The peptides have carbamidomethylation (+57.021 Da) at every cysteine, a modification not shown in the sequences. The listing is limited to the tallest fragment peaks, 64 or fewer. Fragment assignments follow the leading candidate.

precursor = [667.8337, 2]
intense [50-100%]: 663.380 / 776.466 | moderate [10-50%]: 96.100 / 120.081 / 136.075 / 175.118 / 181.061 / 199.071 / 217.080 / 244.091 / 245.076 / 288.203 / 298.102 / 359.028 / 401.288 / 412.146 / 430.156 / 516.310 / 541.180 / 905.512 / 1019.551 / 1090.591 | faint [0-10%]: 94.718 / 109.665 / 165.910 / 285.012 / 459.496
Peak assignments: 120.081 -> imm F, 175.118 -> y1, 217.080 -> a2, 244.091 -> int. NE, 245.076 -> b2, 288.203 -> y2, 298.102 -> b3-H2O, 401.288 -> y3, 412.146 -> b4-H2O, 430.156 -> b4, 516.310 -> y4, 541.180 -> b5-H2O, 663.380 -> y5, 776.466 -> y6, 905.512 -> y7, 1019.551 -> y8, 1090.591 -> y9
Best hit: EDANEIFDLLR
Est. probability: 99%
Other contenders: none
Modifications: none | Chemical formula: C58H91N15O21 | Calculated mass: 1333.6514 Da | Error: +1.1 ppm | Explained intensity: 78% | Bond coverage: 9 of 10 | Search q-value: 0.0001 | Source protein: Nucleoside phosphorylase domain-containing protein (ASPBRDRAFT_656341, A0A1L9V2I8)

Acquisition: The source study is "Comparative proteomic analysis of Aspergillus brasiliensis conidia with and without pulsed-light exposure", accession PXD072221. The biological source of the sample is Aspergillus brasiliensis CBS 101740. Sample conditions: strain: CBS 101740; material: conidia; treatment: untreated control; dose: 0 J/cm2. The digesting enzyme was trypsin. Run on Q Exactive HF.